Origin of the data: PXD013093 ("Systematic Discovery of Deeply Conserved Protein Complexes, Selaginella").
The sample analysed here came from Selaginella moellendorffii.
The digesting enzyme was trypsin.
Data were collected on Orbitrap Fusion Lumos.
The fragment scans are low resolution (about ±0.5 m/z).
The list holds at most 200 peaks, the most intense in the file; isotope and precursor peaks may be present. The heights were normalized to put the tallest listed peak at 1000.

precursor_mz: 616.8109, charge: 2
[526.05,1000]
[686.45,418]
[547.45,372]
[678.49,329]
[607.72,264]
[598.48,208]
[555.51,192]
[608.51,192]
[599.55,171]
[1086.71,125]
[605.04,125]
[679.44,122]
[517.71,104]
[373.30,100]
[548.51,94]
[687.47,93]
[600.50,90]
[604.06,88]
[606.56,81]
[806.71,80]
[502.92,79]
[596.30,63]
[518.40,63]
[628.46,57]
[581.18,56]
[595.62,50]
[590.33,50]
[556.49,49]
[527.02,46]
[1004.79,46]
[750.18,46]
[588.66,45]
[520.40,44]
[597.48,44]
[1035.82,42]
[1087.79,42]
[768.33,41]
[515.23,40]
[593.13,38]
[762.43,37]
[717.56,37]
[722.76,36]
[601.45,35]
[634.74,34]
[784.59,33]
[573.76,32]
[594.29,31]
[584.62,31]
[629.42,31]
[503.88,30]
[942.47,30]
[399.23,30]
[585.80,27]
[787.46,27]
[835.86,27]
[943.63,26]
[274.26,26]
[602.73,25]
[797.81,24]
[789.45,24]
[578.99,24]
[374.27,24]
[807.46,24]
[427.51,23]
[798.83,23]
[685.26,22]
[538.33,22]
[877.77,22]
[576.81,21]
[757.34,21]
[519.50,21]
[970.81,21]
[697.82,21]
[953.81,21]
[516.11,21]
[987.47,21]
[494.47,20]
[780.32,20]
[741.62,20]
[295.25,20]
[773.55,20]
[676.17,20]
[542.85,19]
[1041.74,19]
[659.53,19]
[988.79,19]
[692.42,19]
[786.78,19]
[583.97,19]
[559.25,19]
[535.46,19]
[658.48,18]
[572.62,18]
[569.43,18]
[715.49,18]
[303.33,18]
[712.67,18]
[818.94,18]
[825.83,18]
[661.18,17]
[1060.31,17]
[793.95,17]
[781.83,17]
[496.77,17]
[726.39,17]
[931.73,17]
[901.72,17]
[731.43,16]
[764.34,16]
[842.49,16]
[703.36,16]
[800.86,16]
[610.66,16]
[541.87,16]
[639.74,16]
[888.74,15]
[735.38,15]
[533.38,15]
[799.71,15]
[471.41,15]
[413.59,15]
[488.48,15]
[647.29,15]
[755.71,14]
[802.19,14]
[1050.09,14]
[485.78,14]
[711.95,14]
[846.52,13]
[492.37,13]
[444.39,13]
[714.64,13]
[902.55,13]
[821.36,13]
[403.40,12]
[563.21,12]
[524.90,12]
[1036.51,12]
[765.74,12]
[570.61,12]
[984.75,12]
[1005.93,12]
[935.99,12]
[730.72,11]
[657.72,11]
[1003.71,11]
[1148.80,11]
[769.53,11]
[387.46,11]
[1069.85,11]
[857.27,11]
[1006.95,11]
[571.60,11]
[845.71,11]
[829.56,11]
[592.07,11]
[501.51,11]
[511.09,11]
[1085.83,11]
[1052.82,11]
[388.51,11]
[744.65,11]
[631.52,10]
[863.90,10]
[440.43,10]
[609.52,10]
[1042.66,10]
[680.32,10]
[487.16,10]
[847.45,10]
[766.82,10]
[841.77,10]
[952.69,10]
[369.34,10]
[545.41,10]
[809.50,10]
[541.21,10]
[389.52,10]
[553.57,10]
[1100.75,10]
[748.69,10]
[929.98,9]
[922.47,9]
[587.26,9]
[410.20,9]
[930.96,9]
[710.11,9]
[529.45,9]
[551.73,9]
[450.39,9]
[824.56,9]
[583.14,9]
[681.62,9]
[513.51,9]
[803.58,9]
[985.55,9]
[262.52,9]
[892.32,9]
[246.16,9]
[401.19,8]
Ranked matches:
#1 [Gln->pyro-Glu]-QAPFQMPFGVK - 99%
Formula: C59H85N13O14S
Calculated monoisotopic mass: 1231.6060 Da
Precursor mass error: +1.0 ppm
Cleavages seen: 5 of 10
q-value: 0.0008
Protein match: Gamma carbonic anhydrase (SELMODRAFT_145865, D8RCC3)
Protein positions: 248-258
Fragment matches:
526.05 y9++
538.33 b5-NH3
547.45 y5
548.51 y5 isotope
555.51 b5
556.49 b5 isotope
607.72 precursor-H2O++
678.49 y6
679.44 y6 isotope
686.45 b6
687.47 b6 isotope
806.71 y7
1086.71 b10
1087.79 b10 isotope